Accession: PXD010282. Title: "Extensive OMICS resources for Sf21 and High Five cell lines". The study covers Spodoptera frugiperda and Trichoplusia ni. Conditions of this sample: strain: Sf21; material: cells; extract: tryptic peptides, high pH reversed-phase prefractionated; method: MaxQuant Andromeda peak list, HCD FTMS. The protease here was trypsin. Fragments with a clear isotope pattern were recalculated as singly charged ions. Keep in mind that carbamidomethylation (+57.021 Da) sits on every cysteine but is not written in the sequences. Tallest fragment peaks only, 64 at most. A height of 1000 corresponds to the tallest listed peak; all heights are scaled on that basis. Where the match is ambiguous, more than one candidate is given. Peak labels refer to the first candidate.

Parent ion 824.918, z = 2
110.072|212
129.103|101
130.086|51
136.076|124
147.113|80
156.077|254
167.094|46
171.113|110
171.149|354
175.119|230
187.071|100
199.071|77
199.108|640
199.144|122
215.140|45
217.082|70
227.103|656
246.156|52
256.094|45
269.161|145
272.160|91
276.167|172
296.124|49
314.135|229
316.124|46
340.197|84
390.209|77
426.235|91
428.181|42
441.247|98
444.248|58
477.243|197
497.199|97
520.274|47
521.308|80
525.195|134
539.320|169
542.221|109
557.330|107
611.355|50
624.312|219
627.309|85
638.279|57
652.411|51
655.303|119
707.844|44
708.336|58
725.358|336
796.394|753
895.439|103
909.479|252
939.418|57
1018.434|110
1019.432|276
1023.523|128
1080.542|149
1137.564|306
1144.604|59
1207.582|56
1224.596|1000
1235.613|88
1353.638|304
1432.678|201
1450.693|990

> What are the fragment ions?
y(1) +R (175.119), y(3) +SQ (390.209), y(4) +S (477.243), y(5) +F (624.312), y(6) +T (725.358), y(7) +A (796.394), y(8) +L (909.479), y(9) +N (1023.523), y(10) +G (1080.542), y(11) +G (1137.564), y(12) +S (1224.596), y(13) +E (1353.638), y(14) +P (1450.693), b(2) +VV (199.144), y(6)-NH3 (708.336), y(14)-H2O (1432.678), a(2) (171.149), int. ES-H2O (199.071), int. PE-CO (199.108), int. ES (217.082), int. PE (227.103), int. PES-H2O (296.124), int. PES (314.135), int. SGGN (316.124), int. PESGG (428.181), int. PESGGN (542.221)

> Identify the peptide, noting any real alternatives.
1) VVPESGGNLATFSSQR (99%)

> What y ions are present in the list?
y1, y3, y4, y5, y6, y7, y8, y9, y10, y11, y12, y13 and y14.

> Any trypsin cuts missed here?
Missed cleavages: none.